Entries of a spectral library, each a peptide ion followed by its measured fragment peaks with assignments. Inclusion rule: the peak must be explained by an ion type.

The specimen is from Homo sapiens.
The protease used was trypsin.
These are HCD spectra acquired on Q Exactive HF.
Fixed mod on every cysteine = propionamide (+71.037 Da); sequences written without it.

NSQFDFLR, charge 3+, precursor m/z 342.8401
84.045	8	immonium Q-NH3
86.097	100	immonium L/I
88.040	12	immonium D
101.071	8	immonium Q
120.081	23	immonium F
158.092	6	y_1-NH3
175.119	36	y_1
288.203	5	y_2
336.835	4	prec-H2O 3+
435.273	25	y_3
477.214	4	b_4
550.299	28	y_4
592.238	5	b_5
Probability correct: 95%